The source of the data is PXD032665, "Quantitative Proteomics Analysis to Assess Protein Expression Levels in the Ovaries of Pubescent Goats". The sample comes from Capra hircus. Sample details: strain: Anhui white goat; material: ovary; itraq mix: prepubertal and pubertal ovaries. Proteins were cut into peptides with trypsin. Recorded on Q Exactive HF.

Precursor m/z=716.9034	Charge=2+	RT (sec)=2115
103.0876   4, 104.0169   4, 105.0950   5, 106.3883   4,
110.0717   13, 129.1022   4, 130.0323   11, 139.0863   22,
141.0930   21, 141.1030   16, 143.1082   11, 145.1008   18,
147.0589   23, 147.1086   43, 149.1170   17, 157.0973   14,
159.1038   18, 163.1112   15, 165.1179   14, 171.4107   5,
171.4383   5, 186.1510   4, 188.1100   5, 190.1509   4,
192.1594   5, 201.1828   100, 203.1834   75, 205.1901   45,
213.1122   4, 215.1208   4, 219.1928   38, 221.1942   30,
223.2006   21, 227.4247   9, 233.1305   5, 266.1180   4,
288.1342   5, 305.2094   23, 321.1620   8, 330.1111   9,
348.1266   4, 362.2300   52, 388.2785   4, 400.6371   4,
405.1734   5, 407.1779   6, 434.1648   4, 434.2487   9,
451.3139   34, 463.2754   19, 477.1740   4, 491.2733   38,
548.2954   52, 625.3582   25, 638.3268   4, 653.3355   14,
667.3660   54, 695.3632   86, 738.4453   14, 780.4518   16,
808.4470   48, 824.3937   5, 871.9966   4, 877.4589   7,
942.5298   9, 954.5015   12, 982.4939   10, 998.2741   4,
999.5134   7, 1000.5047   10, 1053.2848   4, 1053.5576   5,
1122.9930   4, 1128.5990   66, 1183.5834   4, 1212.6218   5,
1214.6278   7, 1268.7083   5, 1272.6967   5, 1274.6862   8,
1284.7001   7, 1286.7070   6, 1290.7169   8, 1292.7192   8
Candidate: (itraq8)-GEGFLC(pam)K(itraq8) (high)
Theoretical neutral mass: 1431.8005 Da | Error: -5.8 ppm | Intensity explained: 36% | Cleavages seen: 6 of 6 | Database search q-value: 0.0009 | Residues whose order the peaks leave open: none
Labelled peaks:
* 305.21 = cleaved tag
* 362.23 = b1
* 451.31 = y1
* 463.28 = a2
* 491.27 = b2
* 548.30 = b3
* 625.36 = y2
* 667.37 = a4
* 695.36 = b4
* 738.45 = y3
* 780.45 = a5
* 808.45 = b5
* 942.53 = y5
* 954.50 = a6
* 982.49 = b6
* 1053.56 = y6-H2O